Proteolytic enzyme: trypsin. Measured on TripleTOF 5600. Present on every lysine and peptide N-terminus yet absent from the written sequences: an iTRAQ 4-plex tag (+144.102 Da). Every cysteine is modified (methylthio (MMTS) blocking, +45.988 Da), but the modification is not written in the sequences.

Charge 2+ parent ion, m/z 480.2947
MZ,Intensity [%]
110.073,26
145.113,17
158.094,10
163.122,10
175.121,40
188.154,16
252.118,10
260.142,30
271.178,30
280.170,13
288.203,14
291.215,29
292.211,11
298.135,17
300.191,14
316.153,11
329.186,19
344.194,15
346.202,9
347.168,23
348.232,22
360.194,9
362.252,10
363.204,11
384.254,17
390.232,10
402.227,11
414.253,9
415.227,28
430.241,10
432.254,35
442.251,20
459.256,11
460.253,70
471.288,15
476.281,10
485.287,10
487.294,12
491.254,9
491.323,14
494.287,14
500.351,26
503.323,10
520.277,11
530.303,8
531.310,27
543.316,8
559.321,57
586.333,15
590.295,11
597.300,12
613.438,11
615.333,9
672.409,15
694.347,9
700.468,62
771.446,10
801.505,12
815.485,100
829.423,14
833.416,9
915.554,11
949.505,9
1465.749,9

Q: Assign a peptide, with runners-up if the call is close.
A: {"DSLVLLR": "secure, 99%"}

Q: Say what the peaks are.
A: 460.253 -> b_3 | 700.468 -> y_6 | 559.321 -> b_4 | 175.121 -> y_1 | 432.254 -> a_3 | 271.178 -> y_2-NH3 | 500.351 -> y_4 | 347.168 -> b_2 | 384.254 -> y_3-NH3 | 672.409 -> b_5 | 300.191 -> SLV internal | 288.203 -> y_2 | 613.438 -> y_5 | 158.094 -> y_1-NH3

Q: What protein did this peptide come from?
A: Sulfate adenylyltransferase subunit 2 (DN052_11850, A0A2W1K3A6), residues 48 to 54.